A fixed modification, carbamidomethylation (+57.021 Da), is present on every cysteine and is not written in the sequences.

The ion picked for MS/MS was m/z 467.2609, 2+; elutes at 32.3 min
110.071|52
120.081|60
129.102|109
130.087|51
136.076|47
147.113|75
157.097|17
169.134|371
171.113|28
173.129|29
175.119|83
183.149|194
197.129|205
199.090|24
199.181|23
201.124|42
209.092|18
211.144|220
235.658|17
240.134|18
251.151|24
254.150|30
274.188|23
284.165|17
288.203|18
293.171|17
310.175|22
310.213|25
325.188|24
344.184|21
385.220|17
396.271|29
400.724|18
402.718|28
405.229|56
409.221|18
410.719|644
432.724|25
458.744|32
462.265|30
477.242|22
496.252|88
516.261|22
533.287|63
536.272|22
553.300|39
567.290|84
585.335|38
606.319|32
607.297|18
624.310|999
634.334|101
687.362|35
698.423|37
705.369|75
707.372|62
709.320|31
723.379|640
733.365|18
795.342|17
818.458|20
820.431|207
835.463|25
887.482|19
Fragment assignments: 624.310 = y6, 410.719 = y8++, 723.379 = y7, 169.134 = PV-CO internal, 211.144 = b2, 820.431 = y8, 197.129 = PV internal, 183.149 = a2, 129.102 = VG-CO internal, 496.252 = y4, 567.290 = y5, 175.119 = y1, 705.369 = y7-H2O, 120.081 = imm(F), 458.744 = precursor-NH3++, 254.150 = PVG internal, 310.213 = b3, 325.188 = PVGA internal, 409.221 = y3, 157.097 = VG internal
Peptide call: LPVGASSFR
Confidence: firm, 99%
Mods: none
Molecular formula: C42H68N12O12
Calculated mass: 932.5080 Da
Precursor mass error: -0.8 ppm
Peptide ends: one end was not made by the enzyme

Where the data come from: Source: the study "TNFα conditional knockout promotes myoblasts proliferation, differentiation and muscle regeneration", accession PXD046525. The analysed material came from Mus musculus. The sample: material: primary myoblasts; genotype: floxed control (Tnf flox); time: 2 days differentiation; extract: cytoplasmic protein fraction. The protease used was trypsin. Instrument: Orbitrap Exploris 480; fragmentation: HCD.